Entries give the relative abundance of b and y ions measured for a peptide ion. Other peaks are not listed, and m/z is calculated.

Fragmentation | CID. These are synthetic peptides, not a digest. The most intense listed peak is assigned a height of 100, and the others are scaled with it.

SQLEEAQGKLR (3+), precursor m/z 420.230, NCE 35
<pre>
mz 175.119; i 1; annotation y1
mz 216.098; i 13; annotation b2
mz 237.163; i 1; annotation y4++
mz 288.203; i 1; annotation y2
mz 301.193; i 1; annotation y5++
mz 329.182; i 3; annotation b3
mz 336.711; i 3; annotation y6++
mz 401.233; i 5; annotation y7++
mz 458.225; i 1; annotation b4
mz 465.754; i 19; annotation y8++
mz 473.319; i 1; annotation y4
mz 486.243; i 1; annotation b9++
mz 522.296; i 100; annotation y9++
mz 542.785; i 1; annotation b10++
mz 586.325; i 1; annotation y10++
mz 587.267; i 1; annotation b5
mz 601.378; i 1; annotation y5
mz 658.304; i 1; annotation b6
mz 672.415; i 1; annotation y6
mz 786.363; i 1; annotation b7
mz 801.458; i 1; annotation y7
mz 843.384; i 1; annotation b8
mz 930.500; i 1; annotation y8
mz 971.479; i 1; annotation b9
mz 1043.584; i 1; annotation y9
</pre>

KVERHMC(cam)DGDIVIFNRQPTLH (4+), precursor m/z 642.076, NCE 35
<pre>
mz 228.171; i 2; annotation b2
mz 234.134; i 1; annotation y4++
mz 251.145; i 3; annotation y6+++
mz 257.161; i 1; annotation b4++
mz 261.143; i 1; annotation b6+++
mz 269.161; i 6; annotation y2
mz 289.159; i 2; annotation y7+++
mz 298.164; i 1; annotation y5++
mz 314.486; i 1; annotation b7+++
mz 325.690; i 1; annotation b5++
mz 338.182; i 1; annotation y8+++
mz 357.213; i 3; annotation b3
mz 370.208; i 3; annotation y3
mz 376.214; i 1; annotation y6++
mz 391.211; i 7; annotation b6++
mz 410.178; i 2; annotation b10+++
mz 433.236; i 3; annotation y7++
mz 446.594; i 2; annotation y11+++
mz 467.261; i 12; annotation y4
mz 471.226; i 9; annotation b7++
mz 506.770; i 6; annotation y8++
mz 513.314; i 8; annotation b4
mz 518.590; i 3; annotation b13+++
mz 528.739; i 18; annotation b8++
mz 542.286; i 7; annotation y14+++
mz 557.250; i 9; annotation b9++
mz 563.312; i 9; annotation y9++
mz 567.613; i 6; annotation b14+++
mz 595.630; i 7; annotation y15+++
mz 612.846; i 9; annotation y10++
mz 614.763; i 28; annotation b10++
mz 650.373; i 5; annotation b5
mz 657.661; i 15; annotation b16+++
mz 669.388; i 17; annotation y11++
mz 671.306; i 28; annotation b11++
mz 700.347; i 28; annotation b17+++
mz 720.840; i 49; annotation b12++
mz 726.902; i 10; annotation y12++
mz 732.698; i 5; annotation b18+++
mz 737.030; i 24; annotation y18+++
mz 751.421; i 14; annotation y6
mz 755.412; i 33; annotation y13++
mz 766.381; i 35; annotation b19+++
mz 777.382; i 24; annotation b13++
mz 780.044; i 41; annotation y19+++
mz 804.075; i 32; annotation b20+++
mz 813.067; i 100; annotation y20+++
mz 850.916; i 9; annotation b14++
mz 865.464; i 9; annotation y7
mz 892.941; i 15; annotation y15++
mz 907.937; i 2; annotation b15++
mz 941.444; i 4; annotation b7
mz 958.461; i 6; annotation y16++
mz 985.988; i 8; annotation b16++
mz 1012.532; i 7; annotation y8
mz 1026.991; i 4; annotation y17++
mz 1050.017; i 11; annotation b17++
mz 1056.471; i 3; annotation b8
mz 1098.544; i 1; annotation b18++
mz 1113.493; i 1; annotation b9
mz 1125.616; i 5; annotation y9
mz 1149.068; i 4; annotation b19++
mz 1169.563; i 1; annotation y19++
mz 1205.609; i 1; annotation b20++
mz 1224.685; i 1; annotation y10
mz 1228.520; i 1; annotation b10
mz 1337.769; i 1; annotation y11
mz 1341.604; i 1; annotation b11
mz 1452.796; i 1; annotation y12
mz 1509.817; i 1; annotation y13
</pre>

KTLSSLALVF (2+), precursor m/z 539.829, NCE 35
<pre>
mz 166.086; i 17; annotation y1
mz 230.150; i 1; annotation b2
mz 265.155; i 19; annotation y2
mz 315.695; i 1; annotation b6++
mz 343.234; i 2; annotation b3
mz 351.213; i 1; annotation b7++
mz 378.239; i 3; annotation y3
mz 407.755; i 19; annotation b8++
mz 430.266; i 4; annotation b4
mz 449.276; i 3; annotation y4
mz 457.289; i 100; annotation b9++
mz 517.298; i 3; annotation b5
mz 562.360; i 1; annotation y5
mz 630.382; i 6; annotation b6
mz 649.392; i 1; annotation y6
mz 701.419; i 11; annotation b7
mz 736.424; i 1; annotation y7
mz 814.503; i 58; annotation b8
mz 849.508; i 1; annotation y8
mz 913.572; i 65; annotation b9
mz 950.556; i 1; annotation y9
</pre>

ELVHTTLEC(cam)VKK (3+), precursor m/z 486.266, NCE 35
<pre>
mz 138.108; i 1; annotation y2++
mz 147.113; i 10; annotation y1
mz 240.134; i 1; annotation b4++
mz 243.134; i 11; annotation b2
mz 267.657; i 32; annotation y4++
mz 275.208; i 4; annotation y2
mz 332.178; i 24; annotation y5++
mz 341.182; i 14; annotation b6++
mz 342.202; i 5; annotation b3
mz 374.276; i 13; annotation y3
mz 388.720; i 19; annotation y6++
mz 439.244; i 7; annotation y7++
mz 462.245; i 8; annotation b8++
mz 489.768; i 24; annotation y8++
mz 534.307; i 37; annotation y4
mz 542.261; i 5; annotation b9++
mz 558.298; i 71; annotation y9++
mz 580.309; i 2; annotation b5
mz 591.795; i 3; annotation b10++
mz 607.832; i 100; annotation y10++
mz 655.842; i 28; annotation b11++
mz 663.349; i 71; annotation y5
mz 664.374; i 64; annotation y11++
mz 681.357; i 3; annotation b6
mz 776.433; i 30; annotation y6
mz 794.441; i 2; annotation b7
mz 877.481; i 1; annotation y7
mz 923.483; i 2; annotation b8
mz 978.529; i 1; annotation y8
mz 1182.582; i 1; annotation b10
</pre>